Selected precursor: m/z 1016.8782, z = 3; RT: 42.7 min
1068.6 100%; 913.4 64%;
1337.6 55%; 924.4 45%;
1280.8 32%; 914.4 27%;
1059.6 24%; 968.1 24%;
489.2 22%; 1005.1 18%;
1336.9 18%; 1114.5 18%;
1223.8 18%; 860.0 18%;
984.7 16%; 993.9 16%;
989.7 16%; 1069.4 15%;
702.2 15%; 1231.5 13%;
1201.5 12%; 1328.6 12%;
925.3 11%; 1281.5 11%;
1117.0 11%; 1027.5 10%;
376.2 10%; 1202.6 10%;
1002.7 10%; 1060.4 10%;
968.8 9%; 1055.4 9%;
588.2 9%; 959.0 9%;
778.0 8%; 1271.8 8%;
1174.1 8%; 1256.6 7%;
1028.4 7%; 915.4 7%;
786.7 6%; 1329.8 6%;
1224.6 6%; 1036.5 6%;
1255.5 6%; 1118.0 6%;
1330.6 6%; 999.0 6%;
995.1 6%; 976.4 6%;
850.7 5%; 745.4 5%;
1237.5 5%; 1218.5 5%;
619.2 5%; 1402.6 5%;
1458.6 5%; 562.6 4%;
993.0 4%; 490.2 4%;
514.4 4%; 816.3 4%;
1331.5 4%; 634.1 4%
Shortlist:
1. [TMT6plex]-LVHSLFESIM[Oxidation]STQESSNPNNVLK[TMT6plex], 0.99
Formula: C127[13C]8H220N32[15N]2O43S
Calculated mass: 3047.6003 Da
Error: +4.1 ppm
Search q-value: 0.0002
Precursor neutral mass: 3047.613 Da
Residues the ladder does not order: L1-E7, S8-I9
Peak identities:
mz,ion
376.2,y1+
489.2,y2+
490.2,y2+ M+1
514.4,y7++
588.2,y3+
702.2,y4+ or b10++
745.4,b11++
816.3,y5+
860.0,b13++
913.4,y6+
914.4,y6+ M+1
924.4,b14++
959.0,b15-H2O++
968.1,b15++
1027.5,y7+
1028.4,y7+ M+1
1055.4,b7+
1059.6,b17-H2O++
1068.6,b17++
1114.5,y8+
1117.0,b18++
1174.1,b19++
1201.5,y9+
1202.6,y9+ M+1
1231.5,b20++
1237.5,b9-H2O+
1255.5,b9+
1280.8,b21++
1328.6,b22-NH3++ or b22-H2O++
1337.6,b22++
1402.6,b10+
1458.6,y11+

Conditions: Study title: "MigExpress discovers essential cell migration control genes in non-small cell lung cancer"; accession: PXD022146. The sample was sourced from Homo sapiens. Sample details: material: cultured cells (cell lysate); medium: RPMI with 10% FBS. Cleavage enzyme: trypsin. Fragmentation by CID; spectra measured on Orbitrap Fusion Lumos. The fragment scans are low resolution (about ±0.5 m/z).